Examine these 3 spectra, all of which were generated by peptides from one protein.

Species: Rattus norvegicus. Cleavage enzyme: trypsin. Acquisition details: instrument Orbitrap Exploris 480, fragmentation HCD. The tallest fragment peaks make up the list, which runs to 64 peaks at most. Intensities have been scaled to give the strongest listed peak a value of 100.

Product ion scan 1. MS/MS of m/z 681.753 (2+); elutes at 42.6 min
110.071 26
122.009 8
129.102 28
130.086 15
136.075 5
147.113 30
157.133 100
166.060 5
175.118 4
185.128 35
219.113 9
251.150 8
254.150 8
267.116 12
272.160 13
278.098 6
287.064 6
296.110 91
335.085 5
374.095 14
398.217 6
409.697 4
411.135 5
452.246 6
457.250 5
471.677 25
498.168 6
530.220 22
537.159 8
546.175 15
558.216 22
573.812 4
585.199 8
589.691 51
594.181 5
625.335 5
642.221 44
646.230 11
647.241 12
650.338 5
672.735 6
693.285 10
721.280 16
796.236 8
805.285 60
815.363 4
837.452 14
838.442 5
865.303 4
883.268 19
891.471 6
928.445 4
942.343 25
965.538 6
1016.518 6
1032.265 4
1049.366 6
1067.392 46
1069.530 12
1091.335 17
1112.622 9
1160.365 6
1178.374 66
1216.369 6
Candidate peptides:
1. AISC(+45.99)HYGSSDC(+45.99)K, probability 0.99
Peak identities: 110.07: imm. H, 129.10: y1-18, 130.09: y1-17, 136.08: imm. Y, 147.11: y1, 157.13: a2, 185.13: b2, 254.15: b3-18, 272.16: b3, 278.10: y2-18, 287.06: int(C(+45.99)H), 296.11: y2, 374.10: int(SC(+45.99)H), 411.14: y3, 471.68: y8(2+), 498.17: y4, 530.22: a5, 537.16: int(SC(+45.99)HY), 546.18: y9(2+), 558.22: b5, 585.20: y5, 589.69: y10(2+), 642.22: y6, 646.23: y11(2+), 693.29: a6, 721.28: b6, 805.29: y7, 942.34: y8, 1067.39: b10, 1091.34: y9, 1160.37: y10-18, 1178.37: y10

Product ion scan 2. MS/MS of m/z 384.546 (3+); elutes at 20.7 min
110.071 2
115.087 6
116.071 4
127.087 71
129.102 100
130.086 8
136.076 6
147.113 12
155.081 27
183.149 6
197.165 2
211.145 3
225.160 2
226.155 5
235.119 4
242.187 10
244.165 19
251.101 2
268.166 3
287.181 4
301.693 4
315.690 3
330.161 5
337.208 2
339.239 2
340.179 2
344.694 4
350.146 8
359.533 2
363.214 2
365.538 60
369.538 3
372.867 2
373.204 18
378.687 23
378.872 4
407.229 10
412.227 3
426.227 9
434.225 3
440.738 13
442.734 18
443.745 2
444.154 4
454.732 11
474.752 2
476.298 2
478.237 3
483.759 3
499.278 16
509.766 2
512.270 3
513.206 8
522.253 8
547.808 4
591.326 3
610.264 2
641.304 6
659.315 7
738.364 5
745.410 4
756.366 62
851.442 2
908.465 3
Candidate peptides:
1. GPLKPHDYPK, probability 0.99
Peak identities: 110.07: imm. H, 127.09: a2, 129.10: y1-18, 130.09: y1-17, 136.08: imm. Y, 147.11: y1, 155.08: b2, 183.15: int(PL-28), 211.15: int(PL), 226.16: y2-18, 235.12: int(PH), 242.19: int(LK), 244.17: y2, 268.17: b3, 315.69: b6(2+), 330.16: y5(2+), 339.24: int(PLK), 350.15: int(PHD), 363.21: int(KPH), 365.54: y9(3+), 373.20: b7(2+), 378.69: y6(2+), 378.87: prec-17(3+), 407.23: y3, 434.23: y7-17(2+), 442.73: y7(2+), 454.73: b8(2+), 476.30: int(LKPH), 499.28: y8(2+), 513.21: int(PHDY), 522.25: y4, 547.81: y9(2+), 610.26: int(PHDYP), 641.30: y5-18, 659.32: y5, 738.36: y6-18, 756.37: y6, 908.47: b8

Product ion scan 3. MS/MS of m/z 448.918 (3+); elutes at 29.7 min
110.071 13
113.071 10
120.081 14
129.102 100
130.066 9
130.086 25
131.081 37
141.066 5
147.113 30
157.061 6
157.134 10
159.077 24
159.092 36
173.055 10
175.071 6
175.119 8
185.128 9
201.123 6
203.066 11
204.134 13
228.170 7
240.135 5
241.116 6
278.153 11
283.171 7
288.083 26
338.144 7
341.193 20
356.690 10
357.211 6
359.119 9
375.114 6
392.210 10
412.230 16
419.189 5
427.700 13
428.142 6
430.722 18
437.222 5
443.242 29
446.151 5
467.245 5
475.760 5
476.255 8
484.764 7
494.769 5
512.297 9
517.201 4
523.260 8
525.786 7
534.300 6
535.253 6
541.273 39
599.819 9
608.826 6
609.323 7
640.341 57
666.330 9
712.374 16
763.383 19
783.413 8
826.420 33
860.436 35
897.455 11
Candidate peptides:
1. KEVKPPGMTVMK, probability 0.99
Peak identities: 129.10: y1-18, 130.09: y1-17, 147.11: y1, 240.14: b2-18, 241.12: b2-17, 278.15: y2, 283.17: b5-17(2+), 357.21: b3, 430.72: y8(2+), 443.24: prec-17(3+), 475.76: b9-18(2+), 476.26: b9-17(2+), 484.76: b9(2+), 494.77: y9(2+), 525.79: b10-17(2+), 534.30: b10(2+), 599.82: b11(2+), 608.83: y11(2+), 609.32: y11(2+) M+1, 666.33: y6, 763.38: y7, 860.44: y8

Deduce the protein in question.
Phytanoyl-CoA dioxygenase, peroxisomal (Phyh, P57093).

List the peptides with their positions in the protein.
KEVKPPGMTVMK (91-102), GPLKPHDYPK (215-224), AISCHYGSSDCK (277-288).

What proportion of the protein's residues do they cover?
The coverage comes to 34 of 338 residues, or 10%.